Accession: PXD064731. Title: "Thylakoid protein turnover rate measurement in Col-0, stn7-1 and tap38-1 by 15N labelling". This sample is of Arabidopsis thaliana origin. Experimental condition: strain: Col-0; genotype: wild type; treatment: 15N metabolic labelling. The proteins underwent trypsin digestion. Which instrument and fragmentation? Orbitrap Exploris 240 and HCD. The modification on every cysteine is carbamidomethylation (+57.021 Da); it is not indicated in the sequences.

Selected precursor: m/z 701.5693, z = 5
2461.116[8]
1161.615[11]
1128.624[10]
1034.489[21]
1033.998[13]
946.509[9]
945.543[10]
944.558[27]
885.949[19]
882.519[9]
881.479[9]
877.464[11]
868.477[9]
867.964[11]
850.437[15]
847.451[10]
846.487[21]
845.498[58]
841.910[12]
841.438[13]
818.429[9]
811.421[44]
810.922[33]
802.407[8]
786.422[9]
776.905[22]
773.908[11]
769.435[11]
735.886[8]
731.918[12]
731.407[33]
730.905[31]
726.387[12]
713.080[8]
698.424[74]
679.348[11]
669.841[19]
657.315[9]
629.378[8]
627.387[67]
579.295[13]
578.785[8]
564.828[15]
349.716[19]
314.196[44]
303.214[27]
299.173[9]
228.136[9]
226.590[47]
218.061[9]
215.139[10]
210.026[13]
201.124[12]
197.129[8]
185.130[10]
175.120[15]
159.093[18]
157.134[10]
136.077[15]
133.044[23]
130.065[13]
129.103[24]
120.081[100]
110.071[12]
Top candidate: KGEDLFVEHTISLTEALCGFQFVLTHLDKR, very likely
Mods: only the fixed ones
Calculated monoisotopic mass: 3502.7919 Da
Bond coverage: 10 of 29
Protein's organism: Arabidopsis thaliana
Observed mass: 3502.810 Da
Order not fixed by the main ion series: K1-T10, I11-E15, G19-Q21, F22-V23, T25-D28
Annotated peaks: {"110.071": "Imm-H", "120.081": "Imm-F", "133.044": "Imm-C(cam)", "175.120": "y(1)+", "303.214": "y(2)+", "564.828": "y(9)++", "578.785": "b(10)++", "669.841": "b(12)-H2O++", "726.387": "b(13)-H2O++", "730.905": "y(12)++", "731.407": "y(12)++ isotope", "769.435": "y(6)+", "776.905": "b(14)-H2O++", "802.407": "y(13)-NH3++", "810.922": "y(13)++", "811.421": "y(13)++ isotope", "841.910": "b(15)-NH3++", "850.437": "b(15)++", "882.519": "y(7)+", "885.949": "b(16)++"}